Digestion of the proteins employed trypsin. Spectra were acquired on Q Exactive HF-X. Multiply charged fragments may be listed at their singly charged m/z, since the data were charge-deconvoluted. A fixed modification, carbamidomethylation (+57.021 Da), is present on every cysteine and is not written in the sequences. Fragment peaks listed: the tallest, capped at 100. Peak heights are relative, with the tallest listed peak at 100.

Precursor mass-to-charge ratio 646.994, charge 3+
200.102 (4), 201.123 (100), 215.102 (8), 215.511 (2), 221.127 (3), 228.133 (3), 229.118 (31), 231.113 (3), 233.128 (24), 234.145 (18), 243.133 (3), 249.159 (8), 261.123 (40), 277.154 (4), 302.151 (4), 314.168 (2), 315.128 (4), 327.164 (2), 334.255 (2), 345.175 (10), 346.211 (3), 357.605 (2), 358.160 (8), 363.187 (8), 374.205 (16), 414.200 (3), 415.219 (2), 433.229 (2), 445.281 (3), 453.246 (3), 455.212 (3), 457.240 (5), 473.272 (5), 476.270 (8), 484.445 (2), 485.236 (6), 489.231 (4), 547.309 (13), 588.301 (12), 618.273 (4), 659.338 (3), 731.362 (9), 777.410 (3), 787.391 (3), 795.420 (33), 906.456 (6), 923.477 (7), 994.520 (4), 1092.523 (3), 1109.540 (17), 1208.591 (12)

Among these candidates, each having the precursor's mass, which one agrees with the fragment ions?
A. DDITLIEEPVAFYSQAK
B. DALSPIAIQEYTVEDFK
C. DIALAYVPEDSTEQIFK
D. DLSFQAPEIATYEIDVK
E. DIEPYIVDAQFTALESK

Option E, DIEPYIVDAQFTALESK. Matched b and y ions per candidate: 2 for A, 0 for B, 1 for C, 1 for D and 13 for E.

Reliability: almost certain
Peak annotations: 234.145 y2; 363.187 y3; 476.270 y4; 547.309 y5; 795.420 y7; 923.477 y8; 994.520 y9; 1109.540 y10; 229.118 b2; 358.160 b3; 455.212 b4; 618.273 b5; 731.362 b6; 345.175 y3-H2O; 777.410 y7-H2O; 906.456 y8-NH3; 453.246 y8-H2O++; 1092.523 y10-NH3; 201.123 a2; 200.102 internal AQ; 215.102 internal VD; 233.128 internal PY-CO; 243.133 internal IE; 249.159 internal YI-CO; 261.123 internal PY; 277.154 internal YI; 314.168 internal ALE; 315.128 internal DAQ; 374.205 internal PYI; 414.200 internal VDAQ; 415.219 internal TALE; 473.272 internal PYIV; 588.301 internal PYIVD; 659.338 internal PYIVDA